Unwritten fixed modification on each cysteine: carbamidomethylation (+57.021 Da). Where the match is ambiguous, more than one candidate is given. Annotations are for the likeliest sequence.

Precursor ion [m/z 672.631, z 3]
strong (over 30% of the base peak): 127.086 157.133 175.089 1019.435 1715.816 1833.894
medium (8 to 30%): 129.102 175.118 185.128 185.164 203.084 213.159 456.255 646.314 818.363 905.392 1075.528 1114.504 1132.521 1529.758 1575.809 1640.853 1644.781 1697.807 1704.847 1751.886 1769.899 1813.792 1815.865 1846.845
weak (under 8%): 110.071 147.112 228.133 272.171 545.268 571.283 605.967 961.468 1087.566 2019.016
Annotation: 1715.816 y15-H3PO4+ | 175.089 a2+ | 203.084 b2+ | 1644.781 y14-H3PO4+ | 1813.792 y15+ | 129.102 y1-H2O+ | 456.255 y4+ | 1846.845 y16-H3PO4+ | 1529.758 y13-H3PO4+ | 110.071 imm. H | 571.283 y5+ | 961.468 y8+ | 147.112 y1+
Top hit: AMADELS[Phospho]EKQVYDAHTK [90%]
Calculated monoisotopic mass: 2014.8707 Da
Share of listed intensity explained: 34%
Protein: Caveolin-1 (CAV1, Q03135)
Protein positions: 31-47
Protein's organism: Homo sapiens
Neutral mass: 2014.871 Da
Order not shown by the fragments: A1-M2, A3-K9, Q10-Y12, A14-T16

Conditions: Sampled organism(s): Homo sapiens. Proteolysis: trypsin. Data acquired on Q Exactive. The software merged each recognised isotope cluster into one peak at charge 1.